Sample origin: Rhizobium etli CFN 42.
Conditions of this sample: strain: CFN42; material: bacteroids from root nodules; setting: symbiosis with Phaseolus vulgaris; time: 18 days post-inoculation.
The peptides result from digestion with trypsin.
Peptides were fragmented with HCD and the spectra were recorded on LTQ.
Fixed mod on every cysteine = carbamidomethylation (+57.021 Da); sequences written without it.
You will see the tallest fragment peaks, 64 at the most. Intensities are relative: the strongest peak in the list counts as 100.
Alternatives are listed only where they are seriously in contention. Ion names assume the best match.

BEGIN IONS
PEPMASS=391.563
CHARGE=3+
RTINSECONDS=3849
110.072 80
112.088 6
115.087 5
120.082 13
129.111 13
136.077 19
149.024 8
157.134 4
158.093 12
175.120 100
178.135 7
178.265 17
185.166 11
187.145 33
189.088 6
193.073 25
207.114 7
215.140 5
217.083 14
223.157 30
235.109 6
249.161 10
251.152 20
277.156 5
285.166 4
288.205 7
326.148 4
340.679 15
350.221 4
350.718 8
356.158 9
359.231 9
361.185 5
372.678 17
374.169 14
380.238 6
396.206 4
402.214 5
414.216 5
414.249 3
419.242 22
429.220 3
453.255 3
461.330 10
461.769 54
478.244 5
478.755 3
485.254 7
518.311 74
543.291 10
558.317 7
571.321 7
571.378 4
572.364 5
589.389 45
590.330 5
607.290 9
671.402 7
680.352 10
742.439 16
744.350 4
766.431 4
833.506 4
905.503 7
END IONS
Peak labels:
110.072 imm(H)
112.088 imm(R-NH3)
120.082 imm(F)
136.077 imm(Y)
158.093 y1-NH3
175.120 y1
207.114 internal-YA-CO
223.157 a2
235.109 internal-YA
249.161 internal-LY-CO
251.152 b2
277.156 internal-LY
380.238 y6++
396.206 b3-H2O
402.214 y3-NH3
414.216 b3
419.242 y3
453.255 y7-NH3++
461.769 y7++
485.254 b4
518.311 y8++
558.317 y4-NH3
671.402 y5-NH3
742.439 y6-NH3
905.503 y7-NH3
Putative IDs:
1. HLYAIRPFR (99%)
PTMs: none
Elemental formula: C56H85N17O11
Theoretical neutral mass: 1171.6614 Da
Matched intensity: 58%
Bond coverage: 6 of 8
Protein: Methyltransferase protein (RHE_CH02679, Q2K6T6)
Location: 60-68
Taxon: Rhizobium etli
Residues whose order the peaks leave open: I5-R6, P7-F8